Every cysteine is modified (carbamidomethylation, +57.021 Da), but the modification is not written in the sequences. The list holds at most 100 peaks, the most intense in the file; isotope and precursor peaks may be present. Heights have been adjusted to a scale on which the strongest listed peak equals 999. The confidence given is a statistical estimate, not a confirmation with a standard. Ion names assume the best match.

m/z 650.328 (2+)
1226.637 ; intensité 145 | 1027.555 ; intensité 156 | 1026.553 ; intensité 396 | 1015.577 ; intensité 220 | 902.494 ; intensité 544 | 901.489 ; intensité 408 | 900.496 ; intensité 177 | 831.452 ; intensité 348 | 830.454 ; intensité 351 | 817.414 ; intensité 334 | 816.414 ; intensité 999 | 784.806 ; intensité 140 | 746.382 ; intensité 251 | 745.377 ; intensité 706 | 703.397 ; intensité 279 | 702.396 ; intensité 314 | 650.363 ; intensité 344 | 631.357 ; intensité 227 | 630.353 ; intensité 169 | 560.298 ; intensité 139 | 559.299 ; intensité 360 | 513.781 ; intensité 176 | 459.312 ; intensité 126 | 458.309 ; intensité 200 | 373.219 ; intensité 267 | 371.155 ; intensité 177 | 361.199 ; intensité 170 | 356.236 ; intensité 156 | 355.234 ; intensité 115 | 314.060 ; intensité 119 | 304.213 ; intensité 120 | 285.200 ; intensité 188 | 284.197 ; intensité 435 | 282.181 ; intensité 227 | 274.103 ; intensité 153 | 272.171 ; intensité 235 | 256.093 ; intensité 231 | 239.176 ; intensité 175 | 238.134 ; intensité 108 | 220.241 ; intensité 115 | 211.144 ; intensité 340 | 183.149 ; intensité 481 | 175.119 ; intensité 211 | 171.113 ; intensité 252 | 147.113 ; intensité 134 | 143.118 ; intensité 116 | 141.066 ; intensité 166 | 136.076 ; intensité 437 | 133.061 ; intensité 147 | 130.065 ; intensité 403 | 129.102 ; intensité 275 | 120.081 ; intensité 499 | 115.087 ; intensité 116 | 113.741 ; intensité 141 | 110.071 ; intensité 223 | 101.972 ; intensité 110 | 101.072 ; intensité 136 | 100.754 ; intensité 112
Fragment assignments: 141.066 b(2)-H2O+ | 175.119 y(1)+ | 256.093 b(3)-H2O+ | 272.171 y(2)+ | 274.103 b(3)+ | 282.181 internal PIA | 371.155 b(4)+ | 373.219 y(3)+ | 513.781 y(8)++ | 559.299 y(4)+ | 560.298 y(4)+ isotope | 745.377 y(5)+ | 746.382 y(5)+ isotope | 816.414 y(6)+ | 817.414 y(6)+ isotope | 1026.553 y(8)+ | 1027.555 y(8)+ isotope
Best hit: ASDPIAWWTPR 0.99
Modifications: none
Share of listed intensity explained: 35%
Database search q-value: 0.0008
Taxon: Mycobacterium tuberculosis
Observed mass: 1298.641 Da

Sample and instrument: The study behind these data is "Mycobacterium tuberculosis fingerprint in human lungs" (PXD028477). The study's record names Homo sapiens and Mycobacterium tuberculosis H37Rv. Sample conditions: material: exhaled breath condensate; extract: total protein, trypsin digest. Proteins were digested with trypsin. Instrument: Q Exactive HF-X.